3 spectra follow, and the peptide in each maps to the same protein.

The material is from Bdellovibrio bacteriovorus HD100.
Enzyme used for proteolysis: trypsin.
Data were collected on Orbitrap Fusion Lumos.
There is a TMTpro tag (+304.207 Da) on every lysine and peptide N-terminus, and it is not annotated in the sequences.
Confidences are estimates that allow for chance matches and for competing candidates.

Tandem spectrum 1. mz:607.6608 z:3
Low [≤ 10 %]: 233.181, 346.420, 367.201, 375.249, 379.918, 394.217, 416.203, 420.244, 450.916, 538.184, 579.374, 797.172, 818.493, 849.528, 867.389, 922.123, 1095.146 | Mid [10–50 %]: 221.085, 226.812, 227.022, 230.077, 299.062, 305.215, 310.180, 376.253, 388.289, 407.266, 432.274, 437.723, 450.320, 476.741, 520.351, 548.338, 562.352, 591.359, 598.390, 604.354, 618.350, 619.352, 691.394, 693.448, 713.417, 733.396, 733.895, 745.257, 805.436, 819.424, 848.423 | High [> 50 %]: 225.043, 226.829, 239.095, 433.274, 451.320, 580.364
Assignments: 451.320 y(1), 305.215 cleaved tag, 713.417 y(3), 598.390 y(2), 604.354 b(3), 691.394 b(4), 805.436 b(5), 420.244 b(1)
Proposed peptide: DLASNM[Oxidation]GVDFK, 0.99

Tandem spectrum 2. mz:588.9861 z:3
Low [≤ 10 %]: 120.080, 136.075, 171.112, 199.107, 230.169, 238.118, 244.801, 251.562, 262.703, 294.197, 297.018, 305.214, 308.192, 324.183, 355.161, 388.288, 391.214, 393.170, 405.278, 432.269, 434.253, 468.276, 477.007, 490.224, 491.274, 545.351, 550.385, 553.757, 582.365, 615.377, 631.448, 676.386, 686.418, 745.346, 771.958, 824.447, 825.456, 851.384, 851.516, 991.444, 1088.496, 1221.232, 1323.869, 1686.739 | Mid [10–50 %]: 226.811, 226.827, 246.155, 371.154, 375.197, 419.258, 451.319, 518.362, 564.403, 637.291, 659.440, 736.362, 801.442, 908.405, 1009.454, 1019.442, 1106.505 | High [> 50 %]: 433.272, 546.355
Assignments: 546.355 b(2), 433.272 b(1), 1106.505 y(10), 659.440 b(3), 908.405 y(8), 736.362 y(6), 1009.454 y(9), 375.197 y(3), 637.291 y(5), 518.362 a(2), 371.154 int PTGD, 246.155 y(2), 490.224 y(4), 1088.496 y(10)-H2O, 171.112 int PT-CO, 405.278 a(1), 851.384 y(7), 199.107 int PT, 120.080 imm(F), 553.757 y(10)²⁺, 631.448 a(3), 305.214 cleaved tag, 991.444 y(9)-H2O
Proposed peptide: QLLPTGDVFDEAR, 0.99

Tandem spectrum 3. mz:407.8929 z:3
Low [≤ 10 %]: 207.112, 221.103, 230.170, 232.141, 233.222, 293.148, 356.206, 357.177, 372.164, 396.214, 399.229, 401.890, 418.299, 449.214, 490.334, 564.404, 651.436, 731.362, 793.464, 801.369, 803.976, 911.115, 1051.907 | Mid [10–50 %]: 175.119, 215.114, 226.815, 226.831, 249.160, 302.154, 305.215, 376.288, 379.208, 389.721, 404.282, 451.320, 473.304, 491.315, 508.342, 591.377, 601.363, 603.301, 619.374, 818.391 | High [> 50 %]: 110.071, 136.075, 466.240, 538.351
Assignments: 466.240 y(4), 110.071 imm(H), 404.282 b(1), 491.315 b(2), 619.374 b(3), 603.301 y(5), 379.208 y(3), 818.391 y(7), 473.304 b(2)-H2O, 175.119 y(1), 305.215 cleaved tag, 376.288 a(1), 215.114 y(2)-NH3, 302.154 y(5)²⁺, 591.377 a(3), 601.363 b(3)-H2O, 801.369 y(7)-NH3, 731.362 y(6), 372.164 int HSF, 293.148 y(5)-H2O²⁺, 401.890 parent-H2O³⁺, 232.141 y(2), 449.214 y(4)-NH3, 357.177 y(6)-H2O²⁺
Proposed peptide: VSQHSFGR, 0.99

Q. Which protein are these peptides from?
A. Glutamine-dependent NAD(+) synthetase (nadE, Q6MGT5).

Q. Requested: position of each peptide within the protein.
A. QLLPTGDVFDEAR (114-126), DLASNMGVDFK (339-349), VSQHSFGR (520-527).

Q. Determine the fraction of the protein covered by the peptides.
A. Residues covered: 32; residues in the protein: 540; coverage: 6%.